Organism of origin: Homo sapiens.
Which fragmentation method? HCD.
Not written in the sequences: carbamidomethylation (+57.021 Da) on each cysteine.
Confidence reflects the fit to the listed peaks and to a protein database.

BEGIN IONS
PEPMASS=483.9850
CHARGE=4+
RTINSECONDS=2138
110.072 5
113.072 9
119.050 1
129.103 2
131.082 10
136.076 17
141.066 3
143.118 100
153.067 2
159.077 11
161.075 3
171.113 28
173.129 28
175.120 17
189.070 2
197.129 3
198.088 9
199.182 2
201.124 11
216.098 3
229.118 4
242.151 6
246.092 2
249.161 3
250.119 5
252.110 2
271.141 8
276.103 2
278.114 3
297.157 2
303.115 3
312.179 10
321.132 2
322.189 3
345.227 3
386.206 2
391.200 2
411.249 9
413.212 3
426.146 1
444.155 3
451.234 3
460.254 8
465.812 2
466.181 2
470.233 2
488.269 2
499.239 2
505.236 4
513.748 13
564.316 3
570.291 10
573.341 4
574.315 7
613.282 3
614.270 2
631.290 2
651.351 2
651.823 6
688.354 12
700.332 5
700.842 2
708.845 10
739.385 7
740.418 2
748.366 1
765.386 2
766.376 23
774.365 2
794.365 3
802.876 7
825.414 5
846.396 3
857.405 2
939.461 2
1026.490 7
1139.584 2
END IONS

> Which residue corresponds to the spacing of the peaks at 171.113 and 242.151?
A residue mass of 71.037, that of alanine (A), matches the observed gap of 71.038.

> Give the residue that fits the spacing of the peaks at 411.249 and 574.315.
The spacing of 163.066 matches tyrosine (Y), whose residue mass is 163.063.

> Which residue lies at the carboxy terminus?
Arginine (R).

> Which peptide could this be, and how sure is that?
GIASGMNYLSNHNYVHR
Posterior probability: 99%
Could also be: n/a

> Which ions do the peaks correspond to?
143.118: a2, 171.113: b2, 173.129: int(LS-28), 175.120: y1, 136.076: Y immonium, 513.748: y8(2+), 688.354: y5, 159.077: int(AS), 201.124: int(LS), 708.845: y11(2+), 570.291: y9(2+), 131.082: int(AS-28), 312.179: y2, 411.249: y3, 198.088: int(ASG-18), 1026.490: y8, 574.315: y4, 802.876: y13(2+), 651.823: y10(2+), 242.151: b3, 110.072: H immonium, 250.119: int(NY-28), 825.414: y6, 700.332: y11-17(2+), 505.236: y8-17(2+), 216.098: int(ASG), 278.114: int(NY), 161.075: int(GM-28), 141.066: int(AS-18), 413.212: y6(2+), 303.115: int(GMN), 846.396: y14(2+), 613.282: b7-18, 631.290: b7, 246.092: int(MN), 939.461: y7, 276.103: int(SGM), 391.200: int(NYL), 252.110: int(NH), 774.365: y12(2+), 466.181: int(GMNY), 189.070: int(GM), 470.233: y7(2+), 1139.584: y9, 499.239: b6-18, 386.206: b5